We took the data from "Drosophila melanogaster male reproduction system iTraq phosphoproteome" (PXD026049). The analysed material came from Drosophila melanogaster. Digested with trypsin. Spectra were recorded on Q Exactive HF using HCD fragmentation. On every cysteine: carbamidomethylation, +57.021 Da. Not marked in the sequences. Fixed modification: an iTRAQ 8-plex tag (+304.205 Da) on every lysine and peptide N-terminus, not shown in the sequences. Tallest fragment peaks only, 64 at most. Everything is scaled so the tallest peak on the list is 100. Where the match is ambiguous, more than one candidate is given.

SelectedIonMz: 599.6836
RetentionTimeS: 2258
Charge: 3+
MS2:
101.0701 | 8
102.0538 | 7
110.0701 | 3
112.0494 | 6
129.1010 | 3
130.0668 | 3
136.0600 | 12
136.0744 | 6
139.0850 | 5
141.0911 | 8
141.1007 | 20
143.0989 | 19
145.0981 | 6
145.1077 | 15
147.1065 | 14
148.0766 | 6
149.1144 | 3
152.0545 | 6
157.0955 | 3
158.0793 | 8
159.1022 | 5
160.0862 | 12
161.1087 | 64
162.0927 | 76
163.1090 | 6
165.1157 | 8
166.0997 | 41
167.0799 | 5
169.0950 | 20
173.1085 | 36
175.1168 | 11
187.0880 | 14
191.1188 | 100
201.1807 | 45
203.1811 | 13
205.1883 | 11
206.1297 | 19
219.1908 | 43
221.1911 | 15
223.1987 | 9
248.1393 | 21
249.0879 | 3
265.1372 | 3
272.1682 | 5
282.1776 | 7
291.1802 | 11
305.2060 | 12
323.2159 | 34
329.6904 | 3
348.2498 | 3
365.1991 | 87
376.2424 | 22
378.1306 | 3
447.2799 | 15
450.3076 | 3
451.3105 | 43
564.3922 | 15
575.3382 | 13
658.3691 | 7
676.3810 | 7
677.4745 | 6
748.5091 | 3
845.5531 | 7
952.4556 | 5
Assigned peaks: 101.0701 immonium Q, 102.0538 immonium E, 305.2060 tag ion, 348.2498 a1, 376.2424 b1, 447.2799 b2, 451.3105 y1, 564.3922 y2, 575.3382 b3, 658.3691 b4-H2O, 676.3810 b4, 677.4745 y3, 748.5091 y4, 952.4556 b6
Call: AAQTM(+15.99)EPALLK - 90%
PTMs: oxidation on M5
Elemental formula: C65[13C]14H137N19[15N]2O23S
Precursor mass error: -2.1 ppm
Cleavages seen: 9 of 10
Protein match: Glutamate dehydrogenase (bb8, Q9VCN3)
Precursor neutral mass: 1796.029 Da
Stretches of unproven order: M5-E6